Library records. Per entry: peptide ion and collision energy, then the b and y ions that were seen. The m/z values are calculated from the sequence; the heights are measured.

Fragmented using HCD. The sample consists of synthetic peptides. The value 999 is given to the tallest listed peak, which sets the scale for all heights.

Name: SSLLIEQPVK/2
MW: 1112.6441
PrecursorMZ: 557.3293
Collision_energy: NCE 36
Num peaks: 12
147.1128 230 y(1)
175.0713 160 b(2)
246.1812 60 y(2)
288.1554 330 b(3)
343.2340 999 y(3)
357.2133 10 y(6)^2
401.2395 90 b(4)
471.2926 120 y(4)
600.3351 360 y(5)
713.4192 719 y(6)
826.5033 470 y(7)
939.5873 80 y(8)

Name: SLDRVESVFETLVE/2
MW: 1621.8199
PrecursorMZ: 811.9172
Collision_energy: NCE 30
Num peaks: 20
148.0604 200 y(1)
201.1234 60 b(2)
247.1288 569 y(2)
360.2129 50 y(3)
443.7351 90 b(8)^2
461.2606 40 y(4)
472.2514 60 b(4)
517.2693 180 b(9)^2
571.3198 50 b(5)
581.7906 250 b(10)^2
590.3032 40 y(5)
632.3144 340 b(11)^2
688.8564 50 b(12)^2
700.3624 220 b(6)
787.3945 130 b(7)
886.4629 999 b(8)
1033.5312 390 b(9)
1162.5739 380 b(10)
1263.6216 450 b(11)
1376.7056 460 b(12)

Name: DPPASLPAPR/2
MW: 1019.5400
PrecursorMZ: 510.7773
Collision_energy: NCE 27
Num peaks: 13
213.0870 260 b(2)
272.1717 20 y(2)
310.1397 70 b(3)
381.1768 70 b(4)
404.7374 290 y(8)^2
440.2616 360 y(4)
453.2638 260 y(9)^2
468.2089 30 b(5)
553.3456 70 y(5)
581.2930 60 b(6)
640.3777 210 y(6)
711.4148 160 y(7)
808.4676 999 y(8)

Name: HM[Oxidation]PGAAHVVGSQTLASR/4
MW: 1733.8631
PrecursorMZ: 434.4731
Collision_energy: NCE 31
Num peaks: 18
175.1190 190 y(1)
223.6397 40 y(4)^2
262.1510 200 y(2)
285.1016 310 b(2)
333.1881 999 y(3)
359.6581 509 b(7)^2
409.1923 320 b(8)^2
446.2722 430 y(4)
458.7265 160 b(9)^2
487.2373 190 b(10)^2
530.7533 160 b(11)^2
533.2753 70 y(16)^3
547.3198 250 y(5)
581.2501 140 b(6)
594.7826 80 b(12)^2
645.3064 30 b(13)^2
718.3090 70 b(7)
817.3774 30 b(8)

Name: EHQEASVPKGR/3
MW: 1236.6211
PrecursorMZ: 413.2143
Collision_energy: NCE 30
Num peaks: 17
175.1190 50 y(1)
229.1477 539 y(4)^2
232.1404 90 y(2)
267.1088 120 b(2)
278.6819 10 y(5)^2
357.7165 10 y(7)^2
360.2354 200 y(3)
395.1674 50 b(3)
422.2378 40 y(8)^2
457.2881 999 y(4)
486.2671 30 y(9)^2
524.2100 50 b(4)
556.3566 40 y(5)
595.2471 70 b(5)
643.3886 60 y(6)
682.2791 100 b(6)
714.4257 50 y(7)

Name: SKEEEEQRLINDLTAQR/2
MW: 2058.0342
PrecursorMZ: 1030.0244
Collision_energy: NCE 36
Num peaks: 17
175.1190 480 y(1)
216.1343 80 b(2)
303.1775 40 y(2)
345.1768 60 b(3)
374.2146 70 y(3)
475.2623 60 y(4)
588.3464 999 y(5)
664.3757 310 y(11)^2
728.8970 140 y(12)^2
736.3548 40 b(12)^2
793.4183 190 y(13)^2
817.4163 150 y(7)
857.9396 220 y(14)^2
930.5003 150 y(8)
1016.4644 80 b(8)
1043.5844 240 y(9)
1471.7023 549 b(12)